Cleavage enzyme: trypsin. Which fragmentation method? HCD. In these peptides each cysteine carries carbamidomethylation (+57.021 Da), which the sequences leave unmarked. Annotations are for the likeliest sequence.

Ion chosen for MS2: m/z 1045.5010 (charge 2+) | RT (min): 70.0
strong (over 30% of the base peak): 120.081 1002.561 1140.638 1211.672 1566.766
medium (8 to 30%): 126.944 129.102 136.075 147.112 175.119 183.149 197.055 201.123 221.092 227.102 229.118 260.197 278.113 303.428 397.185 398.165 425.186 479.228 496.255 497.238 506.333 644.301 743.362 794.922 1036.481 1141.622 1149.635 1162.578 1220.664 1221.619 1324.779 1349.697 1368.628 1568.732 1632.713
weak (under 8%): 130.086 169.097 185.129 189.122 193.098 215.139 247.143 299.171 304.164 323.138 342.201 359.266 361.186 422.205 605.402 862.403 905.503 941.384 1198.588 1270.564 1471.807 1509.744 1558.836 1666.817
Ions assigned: 147.112 [y1], 260.197 [y2], 359.266 [y3], 506.333 [y4], 605.402 [y5], 905.503 [y8], 1002.561 [y9], 1149.635 [y10], 1220.664 [y11], 1349.697 [y12], 1509.744 [y13], 1566.766 [y14], 221.092 [b2], 278.113 [b3], 425.186 [b4], 941.384 [b9], 129.102 [y1-H2O], 130.086 [y1-NH3], 193.098 [a2], 397.185 [a4], 247.143 [internal-FV], 304.164 [internal-GFV], 361.186 [internal-GFVG], 398.165 [internal-PGQD], 497.238 [internal-PGQDV], 644.301 [internal-PGQDVF], 120.081 [imm. F], 136.075 [imm. Y]
Candidate: GYGFVGCEAFPGQDVFVLK
Assignment confidence: fairly high
Competing matches: nothing close
Mods: only the fixed ones
Monoisotopic mass: 2088.9979 Da
Cleavages seen: 15 of 18